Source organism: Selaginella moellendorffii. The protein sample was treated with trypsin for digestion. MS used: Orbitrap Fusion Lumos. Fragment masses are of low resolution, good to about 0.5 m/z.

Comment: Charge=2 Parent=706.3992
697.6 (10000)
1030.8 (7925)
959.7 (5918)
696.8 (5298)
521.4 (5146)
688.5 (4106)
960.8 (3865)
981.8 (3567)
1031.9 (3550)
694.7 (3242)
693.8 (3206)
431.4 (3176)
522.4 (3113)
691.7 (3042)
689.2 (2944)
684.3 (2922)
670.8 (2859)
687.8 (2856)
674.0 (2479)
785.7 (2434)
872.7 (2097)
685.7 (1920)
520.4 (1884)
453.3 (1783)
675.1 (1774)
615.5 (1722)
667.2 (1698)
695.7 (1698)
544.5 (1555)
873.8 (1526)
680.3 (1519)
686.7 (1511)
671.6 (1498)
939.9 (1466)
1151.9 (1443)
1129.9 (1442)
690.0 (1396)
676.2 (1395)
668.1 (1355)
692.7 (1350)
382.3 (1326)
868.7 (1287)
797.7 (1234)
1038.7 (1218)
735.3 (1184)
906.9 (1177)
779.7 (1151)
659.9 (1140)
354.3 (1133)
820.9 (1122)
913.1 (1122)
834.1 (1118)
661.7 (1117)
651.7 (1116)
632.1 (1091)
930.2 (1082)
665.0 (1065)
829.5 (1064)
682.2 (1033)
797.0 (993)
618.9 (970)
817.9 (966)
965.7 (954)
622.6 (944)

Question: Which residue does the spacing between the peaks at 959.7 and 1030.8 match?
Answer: The gap amounts to 71.1; the matching residue is alanine (A) at residue mass 71.0.

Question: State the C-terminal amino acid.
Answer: K = lysine.

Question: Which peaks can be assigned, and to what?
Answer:
m/z 354.3: a_4
m/z 382.3: b_4
m/z 431.4: y_4
m/z 453.3: b_5
m/z 544.5: y_5
m/z 615.5: y_6
m/z 622.6: y_13++
m/z 697.6: parent-H2O++
m/z 785.7: y_8
m/z 797.7: b_9
m/z 868.7: b_10
m/z 872.7: y_9
m/z 959.7: y_10
m/z 960.8: y_10 isotope
m/z 981.8: b_11
m/z 1030.8: y_11
m/z 1031.9: y_11 isotope
m/z 1038.7: b_12
m/z 1129.9: y_12
m/z 1151.9: b_13

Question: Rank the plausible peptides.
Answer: APNVASSGIAIGLNK
P(correct): 99%